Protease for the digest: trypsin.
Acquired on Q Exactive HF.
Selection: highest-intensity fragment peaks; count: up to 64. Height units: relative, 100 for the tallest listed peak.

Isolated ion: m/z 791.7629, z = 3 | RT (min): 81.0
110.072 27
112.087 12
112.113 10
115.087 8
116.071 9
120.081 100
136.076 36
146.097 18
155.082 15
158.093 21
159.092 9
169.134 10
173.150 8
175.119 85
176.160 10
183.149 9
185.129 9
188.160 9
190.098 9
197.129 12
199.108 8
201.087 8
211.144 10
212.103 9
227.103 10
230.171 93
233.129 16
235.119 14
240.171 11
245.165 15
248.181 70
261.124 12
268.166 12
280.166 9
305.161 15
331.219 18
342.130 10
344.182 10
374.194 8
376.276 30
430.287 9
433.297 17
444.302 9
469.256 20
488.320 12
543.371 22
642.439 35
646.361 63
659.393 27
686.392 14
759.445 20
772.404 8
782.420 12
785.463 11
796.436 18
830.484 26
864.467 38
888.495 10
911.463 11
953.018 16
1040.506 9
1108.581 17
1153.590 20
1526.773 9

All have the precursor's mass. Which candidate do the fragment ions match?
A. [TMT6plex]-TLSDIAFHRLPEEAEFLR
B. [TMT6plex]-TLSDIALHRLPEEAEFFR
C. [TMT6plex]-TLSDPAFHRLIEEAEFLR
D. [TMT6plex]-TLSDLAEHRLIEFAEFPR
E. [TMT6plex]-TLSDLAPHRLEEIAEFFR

(E)
Ion matches (b and y): 8 for A, 11 for B, 5 for C, 8 for D and 16 for E.

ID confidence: firm, 99%
Assigned peaks:
- 110.07: imm H
- 112.09: imm R-NH3
- 120.08: imm F
- 158.09: y1-NH3
- 175.12: y1
- 185.13: LA internal
- 201.09: AE internal
- 230.17: tag ion
- 235.12: PH internal
- 305.16: y2-NH3
- 331.22: b1
- 444.30: b2
- 469.26: y3
- 646.36: b4
- 759.45: b5
- 772.40: y12 2+
- 782.42: y6
- 796.44: b12 2+
- 830.48: b6
- 864.47: y14 2+
- 888.50: b14 2+
- 911.46: y7
- 953.02: b15 2+
- 1040.51: y8
- 1153.59: y9
- 1526.77: y12-NH3